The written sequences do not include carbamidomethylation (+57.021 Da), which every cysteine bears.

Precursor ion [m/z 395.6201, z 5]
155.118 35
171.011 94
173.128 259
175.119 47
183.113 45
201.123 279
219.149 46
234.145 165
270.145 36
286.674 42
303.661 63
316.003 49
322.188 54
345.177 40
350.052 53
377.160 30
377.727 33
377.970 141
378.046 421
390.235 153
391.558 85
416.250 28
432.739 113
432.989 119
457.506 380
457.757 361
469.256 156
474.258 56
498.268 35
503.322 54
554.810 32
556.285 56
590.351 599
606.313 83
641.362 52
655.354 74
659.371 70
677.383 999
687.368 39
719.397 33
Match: FVDRVANPKDIIHFFR
Confidence in the match: 0.90
Theoretical neutral mass: 1973.0636 Da; Precursor error: +0.3 ppm; Intensity explained: 11%; Bond coverage: 7 of 15; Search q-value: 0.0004; Protein match: Double-strand break repair protein MRE11 (MRE11, P49959); Organism: Homo sapiens; Order not shown by the fragments: F1-N7, P8-K9, D10-I11
Peak identities:
mz,ion
469.256,y3
391.558,y9 3+
606.313,y4
303.661,y4 2+
474.258,y7 2+
322.188,y2
175.119,y1
219.149,a2
719.397,y5

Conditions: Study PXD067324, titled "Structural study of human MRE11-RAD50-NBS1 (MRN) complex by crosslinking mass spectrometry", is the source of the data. Sample source (organism): Homo sapiens. Sample details: material: purified recombinant MRN complex with ATM and DNA; strain: Expi293F (expression host); treatment: BS3 crosslinking with 80 bp dsDNA, ATP and ATM; extract: in-gel trypsin digest. The peptides result from digestion with trypsin. The data come from Orbitrap Exploris 480. Fragment peaks have been charge-reduced to 1+ wherever their charge could be determined.